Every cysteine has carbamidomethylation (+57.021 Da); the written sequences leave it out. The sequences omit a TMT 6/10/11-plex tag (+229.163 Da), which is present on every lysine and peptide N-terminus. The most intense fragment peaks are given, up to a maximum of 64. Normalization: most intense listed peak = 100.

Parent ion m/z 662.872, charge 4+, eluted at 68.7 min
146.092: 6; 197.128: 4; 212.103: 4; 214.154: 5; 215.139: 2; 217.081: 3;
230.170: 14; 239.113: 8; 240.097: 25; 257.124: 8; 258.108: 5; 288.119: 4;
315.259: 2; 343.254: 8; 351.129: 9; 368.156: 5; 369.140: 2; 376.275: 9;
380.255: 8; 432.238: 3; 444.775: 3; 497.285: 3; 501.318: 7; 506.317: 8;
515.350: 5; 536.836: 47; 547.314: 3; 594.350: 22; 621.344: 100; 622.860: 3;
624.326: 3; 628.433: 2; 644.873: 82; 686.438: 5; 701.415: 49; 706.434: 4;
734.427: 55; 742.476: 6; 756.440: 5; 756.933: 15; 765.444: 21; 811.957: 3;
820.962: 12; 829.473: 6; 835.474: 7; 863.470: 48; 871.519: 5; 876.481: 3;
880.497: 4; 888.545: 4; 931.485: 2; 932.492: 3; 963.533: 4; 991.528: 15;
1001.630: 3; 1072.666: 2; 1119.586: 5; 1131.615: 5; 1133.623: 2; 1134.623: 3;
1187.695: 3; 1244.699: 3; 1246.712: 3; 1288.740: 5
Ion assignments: 376.275 (y1 +K) | 380.255 (y4²⁺ +NIR) | 888.545 (y5 +E) | 444.775 (y5²⁺) | 1001.630 (y6 +L) | 501.318 (y6²⁺) | 1072.666 (y7 +A) | 536.836 (y7²⁺) | 1187.695 (y8 +D) | 594.350 (y8²⁺) | 1288.740 (y9 +T) | 644.873 (y9²⁺) | 701.415 (y10²⁺ +I) | 765.444 (y11²⁺ +Q) | 829.473 (y12²⁺ +Q) | 343.254 (b1 +L) | 506.317 (b2 +Y) | 621.344 (b3 +D) | 734.427 (b4 +I) | 863.470 (b5 +E) | 991.528 (b6 +Q) | 1119.586 (b7 +Q) | 515.350 (y2-NH3) | 628.433 (y3-NH3) | 742.476 (y4-NH3) | 871.519 (y5-NH3) | 756.440 (y11-H2O²⁺) | 756.933 (y11-NH3²⁺) | 820.962 (y12-NH3²⁺) | 315.259 (a1) | 706.434 (a4) | 835.474 (a5) | 963.533 (a6) | 197.128 (int. IT-H2O) | 215.139 (int. IT) | 217.081 (int. TD) | 240.097 (int. EQ-H2O) | 257.124 (int. QQ) | 258.108 (int. EQ) | 288.119 (int. TDA) | 230.170 (intact tag)
Rank 1: LYDIEQQQITDALENIRK (99%)
Molecular formula: C111[13C]8H196N28[15N]2O37
Calculated monoisotopic mass: 2647.4587 Da
Backbone bonds with an ion: 15 of 17
Protein: Lambda-crystallin homolog (Cryl1, Q99KP3)
Protein's organism: Mus musculus
Neutral mass: 2647.459 Da
Order not fixed by the main ion series: N15-R17

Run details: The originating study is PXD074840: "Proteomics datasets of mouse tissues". Sample from Mus musculus. Sample conditions: strain: C57BL/6N; sex: male and female mixed in TMT set. Proteolytic enzyme: trypsin. MS2 spectra: HCD, acquired on Orbitrap Exploris 240.